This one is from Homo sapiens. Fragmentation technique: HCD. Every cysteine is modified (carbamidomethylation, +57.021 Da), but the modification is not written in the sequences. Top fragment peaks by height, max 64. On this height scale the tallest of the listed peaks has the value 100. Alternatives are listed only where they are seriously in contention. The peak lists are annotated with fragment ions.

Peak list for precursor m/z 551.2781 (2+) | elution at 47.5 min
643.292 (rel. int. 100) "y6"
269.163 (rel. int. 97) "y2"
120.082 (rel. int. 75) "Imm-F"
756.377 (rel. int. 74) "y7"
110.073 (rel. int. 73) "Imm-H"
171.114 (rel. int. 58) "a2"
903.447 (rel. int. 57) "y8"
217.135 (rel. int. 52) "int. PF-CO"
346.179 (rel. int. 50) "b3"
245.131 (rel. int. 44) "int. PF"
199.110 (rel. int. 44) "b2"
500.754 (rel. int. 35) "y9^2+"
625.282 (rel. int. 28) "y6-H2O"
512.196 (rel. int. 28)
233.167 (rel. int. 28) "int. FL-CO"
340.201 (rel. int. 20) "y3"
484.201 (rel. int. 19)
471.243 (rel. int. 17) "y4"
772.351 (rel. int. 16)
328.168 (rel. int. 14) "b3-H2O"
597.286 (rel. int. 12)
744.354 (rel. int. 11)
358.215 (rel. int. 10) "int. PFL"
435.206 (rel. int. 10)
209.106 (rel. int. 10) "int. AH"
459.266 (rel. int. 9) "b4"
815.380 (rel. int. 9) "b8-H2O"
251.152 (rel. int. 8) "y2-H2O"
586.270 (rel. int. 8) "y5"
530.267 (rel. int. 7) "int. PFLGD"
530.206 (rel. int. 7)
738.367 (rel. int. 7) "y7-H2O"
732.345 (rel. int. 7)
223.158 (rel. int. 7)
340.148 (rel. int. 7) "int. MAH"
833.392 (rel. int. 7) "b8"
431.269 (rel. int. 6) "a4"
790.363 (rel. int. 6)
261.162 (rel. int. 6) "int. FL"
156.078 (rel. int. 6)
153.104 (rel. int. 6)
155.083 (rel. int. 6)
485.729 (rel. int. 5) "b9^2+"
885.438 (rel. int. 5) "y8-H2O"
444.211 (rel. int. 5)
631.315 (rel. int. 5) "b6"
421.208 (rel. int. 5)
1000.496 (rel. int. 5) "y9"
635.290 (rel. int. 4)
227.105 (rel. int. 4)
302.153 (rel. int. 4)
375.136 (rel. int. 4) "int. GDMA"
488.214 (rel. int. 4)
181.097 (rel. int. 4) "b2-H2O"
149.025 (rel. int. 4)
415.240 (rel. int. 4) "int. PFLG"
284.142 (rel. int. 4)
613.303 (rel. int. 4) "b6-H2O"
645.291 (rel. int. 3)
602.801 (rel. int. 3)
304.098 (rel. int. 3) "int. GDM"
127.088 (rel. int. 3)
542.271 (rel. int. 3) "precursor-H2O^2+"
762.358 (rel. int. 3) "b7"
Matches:
1) TPFLGDMAHI (prob. 0.99)
Modifications: none
Bonds covered: 9 of 9
Protein: 5'-nucleotidase domain-containing protein 2 (NT5DC2, Q9H857)
Taxon: Homo sapiens